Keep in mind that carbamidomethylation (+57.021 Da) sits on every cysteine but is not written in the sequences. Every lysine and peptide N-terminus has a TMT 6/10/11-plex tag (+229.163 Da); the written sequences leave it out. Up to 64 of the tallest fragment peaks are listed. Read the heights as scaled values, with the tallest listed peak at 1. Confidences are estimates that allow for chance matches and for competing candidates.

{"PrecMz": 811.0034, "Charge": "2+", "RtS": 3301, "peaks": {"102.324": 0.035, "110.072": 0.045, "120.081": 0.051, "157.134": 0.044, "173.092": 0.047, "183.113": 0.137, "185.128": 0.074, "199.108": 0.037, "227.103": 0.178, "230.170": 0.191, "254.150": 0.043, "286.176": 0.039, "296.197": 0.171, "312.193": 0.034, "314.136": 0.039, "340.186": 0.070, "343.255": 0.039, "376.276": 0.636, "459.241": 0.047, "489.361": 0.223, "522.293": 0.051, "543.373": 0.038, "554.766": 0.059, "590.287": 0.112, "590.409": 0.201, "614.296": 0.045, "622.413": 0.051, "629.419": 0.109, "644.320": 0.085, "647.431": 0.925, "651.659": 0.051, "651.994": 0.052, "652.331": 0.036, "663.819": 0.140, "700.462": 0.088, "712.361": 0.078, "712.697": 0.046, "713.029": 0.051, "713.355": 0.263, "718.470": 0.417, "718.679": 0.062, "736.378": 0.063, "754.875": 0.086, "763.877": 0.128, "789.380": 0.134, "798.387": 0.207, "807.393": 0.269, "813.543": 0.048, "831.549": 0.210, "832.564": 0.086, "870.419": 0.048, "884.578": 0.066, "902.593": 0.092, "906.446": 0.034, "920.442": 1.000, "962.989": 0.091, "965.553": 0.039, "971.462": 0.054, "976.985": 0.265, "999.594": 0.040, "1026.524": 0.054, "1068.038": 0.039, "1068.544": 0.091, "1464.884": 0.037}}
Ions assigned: 376.28: y1 +K, 622.41: y3 +FV, 965.55: y6 +VED, 343.26: b1 +L, 543.37: b3 +SL, 999.59: b7, 120.08: imm F, 230.17: tag ion
Proposed peptide: LSLIVEDFVK
Reliability: 90%
Theoretical neutral mass: 1619.9904 Da | Precursor mass error: +1.1 ppm | Backbone bonds with an ion: 5 of 9 | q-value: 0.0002 | Species: Rattus norvegicus

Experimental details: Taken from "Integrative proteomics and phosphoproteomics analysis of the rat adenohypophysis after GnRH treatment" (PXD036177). The sample was sourced from Rattus norvegicus. Sample details: material: adenohypophysis; multiplexed conditions: negative control and GnRH (gonadorelin) treated. Digestion of the proteins employed trypsin. Acquired on Q Exactive HF with HCD.